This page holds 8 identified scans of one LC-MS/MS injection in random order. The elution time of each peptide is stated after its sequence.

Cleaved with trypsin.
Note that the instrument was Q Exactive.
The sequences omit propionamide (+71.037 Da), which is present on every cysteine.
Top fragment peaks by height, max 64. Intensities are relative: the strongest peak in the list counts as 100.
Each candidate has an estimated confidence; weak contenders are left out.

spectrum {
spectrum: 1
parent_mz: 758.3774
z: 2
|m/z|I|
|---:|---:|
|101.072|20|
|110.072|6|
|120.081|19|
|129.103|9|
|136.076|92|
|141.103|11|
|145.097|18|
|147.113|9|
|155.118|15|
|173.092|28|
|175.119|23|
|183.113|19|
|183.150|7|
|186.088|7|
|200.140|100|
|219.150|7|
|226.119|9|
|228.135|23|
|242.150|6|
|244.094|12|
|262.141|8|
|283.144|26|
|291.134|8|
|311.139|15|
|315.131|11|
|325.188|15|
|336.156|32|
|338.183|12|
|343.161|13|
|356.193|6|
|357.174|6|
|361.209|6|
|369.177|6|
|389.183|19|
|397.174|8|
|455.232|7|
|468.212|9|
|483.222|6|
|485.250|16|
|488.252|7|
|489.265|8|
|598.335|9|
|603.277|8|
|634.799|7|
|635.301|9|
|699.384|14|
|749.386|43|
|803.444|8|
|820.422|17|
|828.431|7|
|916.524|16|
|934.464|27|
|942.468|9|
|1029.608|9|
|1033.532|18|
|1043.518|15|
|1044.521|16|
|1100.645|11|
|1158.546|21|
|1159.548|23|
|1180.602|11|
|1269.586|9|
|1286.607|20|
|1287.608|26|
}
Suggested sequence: TAYFVNAPYQVDK, very strong
Ions assigned: 101.072 -> imm Q, 120.081 -> imm F, 129.103 -> y_1-H2O, 136.076 -> imm Y, 145.097 -> a_2, 147.113 -> y_1, 173.092 -> b_2, 262.141 -> y_2, 336.156 -> b_3, 343.161 -> int QVD, 361.209 -> y_3, 389.183 -> int PYQ, 455.232 -> a_4, 483.222 -> b_4, 488.252 -> int PYQV, 489.265 -> y_4, 603.277 -> int PYQVD, 635.301 -> y_5-NH3, 749.386 -> y_6, 820.422 -> y_7, 934.464 -> y_8, 1033.532 -> y_9, 1180.602 -> y_10
Probably co-isolated: NIQDTNETLFYR, charge 2, m/z 757.37; its peaks: 175.119 -> y_1, 228.135 -> b_2, 338.183 -> y_2, 356.193 -> b_3, 485.250 -> y_3, 598.335 -> y_4, 699.384 -> y_5, 828.431 -> y_6, 942.468 -> y_7, 1043.518 -> y_8, 1158.546 -> y_9, 1286.607 -> y_10
Elution time: 33.5 minutes

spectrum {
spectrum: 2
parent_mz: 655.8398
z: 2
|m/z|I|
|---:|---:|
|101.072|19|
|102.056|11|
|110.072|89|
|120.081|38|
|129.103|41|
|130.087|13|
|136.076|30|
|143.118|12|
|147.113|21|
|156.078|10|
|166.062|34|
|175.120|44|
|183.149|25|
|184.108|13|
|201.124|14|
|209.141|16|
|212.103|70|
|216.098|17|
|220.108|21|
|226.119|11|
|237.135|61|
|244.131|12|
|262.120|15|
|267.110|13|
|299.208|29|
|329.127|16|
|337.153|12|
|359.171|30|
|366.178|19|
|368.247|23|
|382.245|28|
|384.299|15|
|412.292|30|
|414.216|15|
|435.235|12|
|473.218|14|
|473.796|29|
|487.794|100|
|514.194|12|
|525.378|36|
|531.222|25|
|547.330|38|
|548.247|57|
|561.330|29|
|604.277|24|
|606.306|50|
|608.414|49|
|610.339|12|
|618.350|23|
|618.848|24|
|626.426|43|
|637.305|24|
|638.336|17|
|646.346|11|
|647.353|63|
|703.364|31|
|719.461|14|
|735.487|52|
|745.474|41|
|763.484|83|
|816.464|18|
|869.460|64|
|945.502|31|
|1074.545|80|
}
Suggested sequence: VHEELTELQGR, very strong
Ions assigned: 101.072 -> imm Q, 102.056 -> imm E, 110.072 -> imm H, 175.120 -> y_1, 209.141 -> a_2, 237.135 -> b_2, 366.178 -> b_3, 606.306 -> y_10 2+, 816.464 -> y_7, 945.502 -> y_8, 1074.545 -> y_9
Elution time: 22.5 minutes

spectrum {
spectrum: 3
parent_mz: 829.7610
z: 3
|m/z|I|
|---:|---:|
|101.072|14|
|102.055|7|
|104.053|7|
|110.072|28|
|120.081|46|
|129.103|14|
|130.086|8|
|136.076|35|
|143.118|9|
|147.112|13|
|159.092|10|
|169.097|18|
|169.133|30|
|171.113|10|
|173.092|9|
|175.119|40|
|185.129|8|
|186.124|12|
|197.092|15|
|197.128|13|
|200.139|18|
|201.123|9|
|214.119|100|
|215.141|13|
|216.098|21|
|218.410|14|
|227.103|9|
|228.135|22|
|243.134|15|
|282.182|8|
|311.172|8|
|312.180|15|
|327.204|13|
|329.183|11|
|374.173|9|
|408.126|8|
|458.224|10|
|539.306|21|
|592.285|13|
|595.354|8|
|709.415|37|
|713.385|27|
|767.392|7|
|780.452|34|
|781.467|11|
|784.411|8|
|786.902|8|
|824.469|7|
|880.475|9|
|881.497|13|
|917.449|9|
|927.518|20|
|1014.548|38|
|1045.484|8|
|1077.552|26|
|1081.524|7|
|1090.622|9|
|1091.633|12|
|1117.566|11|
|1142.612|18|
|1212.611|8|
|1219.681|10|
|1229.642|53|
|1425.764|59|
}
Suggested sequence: VNINTLEMM[+15.9949]PVSQSFAGLNIHR, strong
Ions assigned: 101.072 -> imm Q, 102.055 -> imm E, 104.053 -> imm M, 110.072 -> imm H, 120.081 -> imm F, 143.118 -> int GL-CO, 169.133 -> int PV-CO, 171.113 -> int GL, 175.119 -> y_1, 186.124 -> a_2, 197.092 -> b_2-NH3, 197.128 -> int PV, 200.139 -> int NI-CO, 214.119 -> b_2, 215.141 -> int TL, 216.098 -> int NT, 228.135 -> int NI, 243.134 -> int LE, 311.172 -> int INT-H2O, 312.180 -> y_2, 327.204 -> b_3, 329.183 -> int INT, 374.173 -> int LEM, 408.126 -> int EMM[+15.9949], 458.224 -> int NTLE, 539.306 -> y_4, 709.415 -> y_6, 713.385 -> y_13 2+, 767.392 -> b_7-NH3, 780.452 -> y_7, 786.902 -> y_14 2+, 927.518 -> y_8, 1014.548 -> y_9, 1142.612 -> y_10, 1212.611 -> y_11-NH3, 1229.642 -> y_11, 1425.764 -> y_13
Elution time: 44.4 minutes

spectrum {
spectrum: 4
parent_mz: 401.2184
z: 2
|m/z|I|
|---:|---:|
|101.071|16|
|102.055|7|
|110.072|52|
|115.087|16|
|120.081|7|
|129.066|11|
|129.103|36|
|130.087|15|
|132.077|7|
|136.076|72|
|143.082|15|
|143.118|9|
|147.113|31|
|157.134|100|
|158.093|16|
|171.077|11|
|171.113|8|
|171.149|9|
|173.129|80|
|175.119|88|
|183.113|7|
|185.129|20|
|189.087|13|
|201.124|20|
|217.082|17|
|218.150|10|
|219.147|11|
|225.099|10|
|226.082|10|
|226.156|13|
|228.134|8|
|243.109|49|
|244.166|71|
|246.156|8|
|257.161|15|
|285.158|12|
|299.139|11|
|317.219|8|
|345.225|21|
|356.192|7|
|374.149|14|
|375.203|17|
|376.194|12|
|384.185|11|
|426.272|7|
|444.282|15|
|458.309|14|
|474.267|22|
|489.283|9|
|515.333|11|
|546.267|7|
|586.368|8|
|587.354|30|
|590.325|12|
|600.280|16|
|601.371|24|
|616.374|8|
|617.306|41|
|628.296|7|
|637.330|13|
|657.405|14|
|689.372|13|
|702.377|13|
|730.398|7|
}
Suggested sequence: ALNQMPK, very strong
Ions assigned: 101.071 -> imm Q, 129.103 -> y_1-H2O, 130.087 -> y_1-NH3, 147.113 -> y_1, 157.134 -> a_2, 185.129 -> b_2, 226.156 -> y_2-H2O, 244.166 -> y_2, 356.192 -> int LNQ, 374.149 -> int NQM, 375.203 -> y_3, 600.280 -> y_5-NH3, 617.306 -> y_5, 730.398 -> y_6
Elution time: 18.5 minutes

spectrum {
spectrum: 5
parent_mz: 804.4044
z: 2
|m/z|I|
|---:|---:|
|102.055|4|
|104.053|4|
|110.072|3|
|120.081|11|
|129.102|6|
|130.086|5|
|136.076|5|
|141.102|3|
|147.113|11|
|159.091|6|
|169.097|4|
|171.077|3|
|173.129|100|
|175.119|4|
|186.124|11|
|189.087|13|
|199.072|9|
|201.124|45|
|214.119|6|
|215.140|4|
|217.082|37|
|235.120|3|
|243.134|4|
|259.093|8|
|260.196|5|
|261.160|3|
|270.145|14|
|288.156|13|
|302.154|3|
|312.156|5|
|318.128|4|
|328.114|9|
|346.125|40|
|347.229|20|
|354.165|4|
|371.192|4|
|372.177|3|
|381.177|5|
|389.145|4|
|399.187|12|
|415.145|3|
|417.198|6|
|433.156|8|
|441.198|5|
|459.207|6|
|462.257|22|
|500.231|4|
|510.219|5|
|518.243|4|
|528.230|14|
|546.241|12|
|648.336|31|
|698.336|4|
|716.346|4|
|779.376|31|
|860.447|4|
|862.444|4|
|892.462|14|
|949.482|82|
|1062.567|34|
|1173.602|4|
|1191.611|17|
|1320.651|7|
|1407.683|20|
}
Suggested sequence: SLSEEIGLMWDSLK, very strong
Ions assigned: 102.055 -> imm E, 104.053 -> imm M, 129.102 -> y_1-H2O, 130.086 -> y_1-NH3, 147.113 -> y_1, 159.091 -> imm W, 173.129 -> a_2, 189.087 -> int SE-CO, 199.072 -> int SE-H2O, 201.124 -> b_2, 215.140 -> int EI-CO, 217.082 -> int SE, 243.134 -> int EI, 259.093 -> int EE, 260.196 -> y_2, 270.145 -> b_3-H2O, 288.156 -> b_3, 302.154 -> int GLM, 318.128 -> int MW, 328.114 -> int SEE-H2O, 346.125 -> int SEE, 347.229 -> y_3, 354.165 -> int EEI-H2O, 372.177 -> int EEI, 389.145 -> int WDS, 399.187 -> b_4-H2O, 417.198 -> b_4, 433.156 -> int MWD, 459.207 -> int LSEE, 462.257 -> y_4, 518.243 -> a_5, 528.230 -> b_5-H2O, 546.241 -> b_5, 648.336 -> y_5, 698.336 -> b_7-H2O, 716.346 -> b_7, 779.376 -> y_6, 892.462 -> y_7, 949.482 -> y_8, 1062.567 -> y_9, 1173.602 -> y_10-H2O, 1191.611 -> y_10, 1320.651 -> y_11, 1407.683 -> y_12
Elution time: 56.7 minutes

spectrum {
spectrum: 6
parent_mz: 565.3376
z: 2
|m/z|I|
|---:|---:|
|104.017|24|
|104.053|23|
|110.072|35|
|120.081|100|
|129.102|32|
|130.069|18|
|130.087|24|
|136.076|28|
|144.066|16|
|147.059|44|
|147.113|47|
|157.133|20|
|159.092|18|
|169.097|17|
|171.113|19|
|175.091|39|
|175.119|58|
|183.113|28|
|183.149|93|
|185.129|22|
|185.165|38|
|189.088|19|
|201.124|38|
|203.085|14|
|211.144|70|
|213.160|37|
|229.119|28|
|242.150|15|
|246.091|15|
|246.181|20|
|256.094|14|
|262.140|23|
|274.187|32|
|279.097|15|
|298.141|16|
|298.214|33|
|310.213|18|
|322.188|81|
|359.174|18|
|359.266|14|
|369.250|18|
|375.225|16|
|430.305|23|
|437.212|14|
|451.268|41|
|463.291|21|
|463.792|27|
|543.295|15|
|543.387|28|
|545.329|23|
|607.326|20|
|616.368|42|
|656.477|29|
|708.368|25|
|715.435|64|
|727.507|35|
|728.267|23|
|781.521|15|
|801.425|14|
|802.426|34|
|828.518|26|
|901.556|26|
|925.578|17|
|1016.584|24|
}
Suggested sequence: LDCAILALVK, very strong
Ions assigned: 129.102 -> y_1-H2O, 130.087 -> y_1-NH3, 147.113 -> y_1, 201.124 -> a_2, 229.119 -> b_2, 246.181 -> y_2, 359.266 -> y_3, 430.305 -> y_4, 543.387 -> y_5, 656.477 -> y_6, 727.507 -> y_7, 901.556 -> y_8, 1016.584 -> y_9
Probably co-isolated: MAPLVAGLLDK, charge 2, m/z 564.33; its peaks: 203.085 -> b_2, 262.140 -> y_2, 375.225 -> y_3, 545.329 -> y_5, 616.368 -> y_6, 715.435 -> y_7, 828.518 -> y_8, 925.578 -> y_9
Elution time: 45.1 minutes

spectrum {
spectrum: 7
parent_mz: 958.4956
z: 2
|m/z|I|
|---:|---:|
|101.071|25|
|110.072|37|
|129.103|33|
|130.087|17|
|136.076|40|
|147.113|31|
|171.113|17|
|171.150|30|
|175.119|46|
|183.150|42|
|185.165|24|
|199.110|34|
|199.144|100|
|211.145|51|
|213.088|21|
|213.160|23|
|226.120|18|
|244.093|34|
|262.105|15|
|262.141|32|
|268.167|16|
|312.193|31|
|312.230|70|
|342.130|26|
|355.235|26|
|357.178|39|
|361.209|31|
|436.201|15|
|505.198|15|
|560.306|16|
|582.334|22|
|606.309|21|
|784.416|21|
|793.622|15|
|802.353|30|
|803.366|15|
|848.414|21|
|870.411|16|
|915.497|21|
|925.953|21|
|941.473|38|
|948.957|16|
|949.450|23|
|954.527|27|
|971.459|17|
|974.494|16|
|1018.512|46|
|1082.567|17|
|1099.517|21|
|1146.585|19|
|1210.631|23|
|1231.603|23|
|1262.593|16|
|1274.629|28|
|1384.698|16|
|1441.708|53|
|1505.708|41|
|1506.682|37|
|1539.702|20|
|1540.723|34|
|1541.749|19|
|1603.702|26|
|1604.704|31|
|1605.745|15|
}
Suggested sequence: VVIVGCGAQGLNQGLNM[+15.9949]R, very strong
Ions assigned: 101.071 -> imm Q, 171.150 -> a_2, 175.119 -> y_1, 199.144 -> b_2, 312.230 -> b_3, 436.201 -> y_3, 606.309 -> y_5, 784.416 -> y_7-CH4SO, 848.414 -> y_7, 1018.512 -> y_9, 1146.585 -> y_10, 1210.631 -> y_12-CH4SO, 1274.629 -> y_12, 1441.708 -> y_14-CH4SO, 1505.708 -> y_14
Probably co-isolated: LPTPDEYQTYM[+15.9949]AQVDK, charge 2, m/z 957.94; its peaks: 147.113 -> y_1, 211.145 -> b_2, 262.141 -> y_2, 312.193 -> b_3, 361.209 -> y_3, 560.306 -> y_5, 870.411 -> y_7, 971.459 -> y_8, 1099.517 -> y_9, 1603.702 -> y_13
Elution time: 31.7 minutes

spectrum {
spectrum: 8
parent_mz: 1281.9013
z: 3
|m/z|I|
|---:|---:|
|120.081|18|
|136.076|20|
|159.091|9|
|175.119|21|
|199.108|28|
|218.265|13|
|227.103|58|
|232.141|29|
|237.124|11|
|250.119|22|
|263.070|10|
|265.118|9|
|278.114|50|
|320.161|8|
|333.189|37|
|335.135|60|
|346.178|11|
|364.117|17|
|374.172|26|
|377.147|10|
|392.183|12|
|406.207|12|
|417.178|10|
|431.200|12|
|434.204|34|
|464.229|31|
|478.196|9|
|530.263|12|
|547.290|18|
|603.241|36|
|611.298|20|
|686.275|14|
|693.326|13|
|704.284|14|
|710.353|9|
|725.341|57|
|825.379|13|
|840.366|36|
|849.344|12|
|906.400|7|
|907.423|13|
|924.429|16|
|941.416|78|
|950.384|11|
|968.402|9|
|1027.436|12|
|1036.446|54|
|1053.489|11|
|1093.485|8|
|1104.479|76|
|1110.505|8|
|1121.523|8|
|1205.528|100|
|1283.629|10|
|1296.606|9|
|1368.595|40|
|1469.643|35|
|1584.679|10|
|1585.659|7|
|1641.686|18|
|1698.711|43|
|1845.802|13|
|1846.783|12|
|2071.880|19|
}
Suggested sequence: NYGVLYDVEGWTDM[+15.9949]LPEFGGDTYTYTDNFMTGR, strong
Ions assigned: 120.081 -> imm F, 136.076 -> imm Y, 159.091 -> imm W, 175.119 -> y_1, 199.108 -> int PE-CO, 227.103 -> int PE, 232.141 -> y_2, 237.124 -> int TY-CO, 250.119 -> a_2, 263.070 -> int DM[+15.9949], 265.118 -> int TY, 278.114 -> b_2, 320.161 -> int YGV, 333.189 -> y_3, 335.135 -> b_3, 364.117 -> int TDM[+15.9949], 374.172 -> int PEF, 377.147 -> int DNF, 392.183 -> int LYD, 406.207 -> a_4, 417.178 -> b_4-NH3, 434.204 -> b_4, 464.229 -> y_4, 478.196 -> int TDNF, 530.263 -> b_5-NH3, 547.290 -> b_5, 603.241 -> int PEFGGD, 611.298 -> y_5, 693.326 -> b_6-NH3, 710.353 -> b_6, 725.341 -> y_6, 825.379 -> b_7, 840.366 -> y_7, 907.423 -> b_8-NH3, 941.416 -> y_8, 1027.436 -> y_18-H2O 2+, 1036.446 -> y_18 2+, 1053.489 -> b_9, 1093.485 -> b_10-NH3, 1104.479 -> y_9, 1110.505 -> b_10, 1205.528 -> y_10, 1368.595 -> y_11, 1469.643 -> y_12, 1584.679 -> y_13, 1641.686 -> y_14, 1698.711 -> y_15, 2071.880 -> y_18
Elution time: 56.9 minutes